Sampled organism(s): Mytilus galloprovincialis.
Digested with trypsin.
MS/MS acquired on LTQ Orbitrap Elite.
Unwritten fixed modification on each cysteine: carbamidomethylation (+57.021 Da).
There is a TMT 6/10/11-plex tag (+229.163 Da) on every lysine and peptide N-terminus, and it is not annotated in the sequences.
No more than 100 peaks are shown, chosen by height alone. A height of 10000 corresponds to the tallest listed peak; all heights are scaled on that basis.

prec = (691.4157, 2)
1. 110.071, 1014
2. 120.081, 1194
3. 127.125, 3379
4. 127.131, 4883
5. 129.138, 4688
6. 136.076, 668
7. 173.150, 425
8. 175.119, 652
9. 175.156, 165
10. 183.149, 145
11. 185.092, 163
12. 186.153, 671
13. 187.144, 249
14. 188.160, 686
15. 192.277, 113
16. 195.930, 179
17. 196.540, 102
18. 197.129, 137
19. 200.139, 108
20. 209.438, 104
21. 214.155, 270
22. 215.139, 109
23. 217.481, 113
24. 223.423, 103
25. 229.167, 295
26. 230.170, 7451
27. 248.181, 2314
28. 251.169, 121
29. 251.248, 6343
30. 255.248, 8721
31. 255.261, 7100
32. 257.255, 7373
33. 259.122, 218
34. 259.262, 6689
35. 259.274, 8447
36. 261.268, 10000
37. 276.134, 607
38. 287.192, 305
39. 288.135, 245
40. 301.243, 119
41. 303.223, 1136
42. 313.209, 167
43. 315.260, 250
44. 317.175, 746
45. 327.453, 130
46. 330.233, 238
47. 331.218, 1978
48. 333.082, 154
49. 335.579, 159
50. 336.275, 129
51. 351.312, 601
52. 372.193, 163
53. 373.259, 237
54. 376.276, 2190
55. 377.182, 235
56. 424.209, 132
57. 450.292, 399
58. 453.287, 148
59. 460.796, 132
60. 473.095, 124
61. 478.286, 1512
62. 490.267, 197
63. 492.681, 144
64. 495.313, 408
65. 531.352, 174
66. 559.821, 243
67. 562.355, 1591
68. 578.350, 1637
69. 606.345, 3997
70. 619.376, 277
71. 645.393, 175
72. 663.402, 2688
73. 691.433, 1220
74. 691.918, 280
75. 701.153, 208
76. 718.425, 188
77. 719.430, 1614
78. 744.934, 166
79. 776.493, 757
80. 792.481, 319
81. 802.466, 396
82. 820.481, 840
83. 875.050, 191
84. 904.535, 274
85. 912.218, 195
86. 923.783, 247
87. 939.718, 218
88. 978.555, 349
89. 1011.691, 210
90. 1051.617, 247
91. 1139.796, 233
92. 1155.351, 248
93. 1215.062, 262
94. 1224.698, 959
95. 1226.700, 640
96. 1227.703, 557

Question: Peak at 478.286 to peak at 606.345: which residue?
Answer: Difference 128.059, in line with glutamine (Q) (residue mass 128.059).

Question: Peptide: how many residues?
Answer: 7 amino acid residues.

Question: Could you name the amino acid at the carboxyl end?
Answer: Lysine, written K.

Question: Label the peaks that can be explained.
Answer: 376.276: y1, 562.355: y2, 663.402: y3, 776.493: y4, 1051.617: y6, 331.218: b1, 478.286: b2, 606.345: b3, 719.430: b4, 820.481: b5, 645.393: y3-H2O, 802.466: b5-H2O, 303.223: a1, 450.292: a2, 578.350: a3, 691.433: a4, 792.481: a5, 490.267: internal FQIT, 120.081: immonium F, 230.170: whole tag, 127.125: reporter ion, 127.131: reporter ion, 129.138: reporter ion

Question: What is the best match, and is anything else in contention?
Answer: TFQITWK (confidence 0.99)

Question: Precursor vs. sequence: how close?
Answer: m/z calculated: 691.4158. Resulting error: -0.2 ppm.

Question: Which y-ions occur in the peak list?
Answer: y1, y2, y3, y4 and y6.

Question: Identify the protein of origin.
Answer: Glycosyl hydrolases family 38 C-terminal domain-containing protein (MGAL_10B077756, A0A8B6F998), residues 63 to 69.

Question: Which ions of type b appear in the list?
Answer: b1, b2, b3, b4 and b5.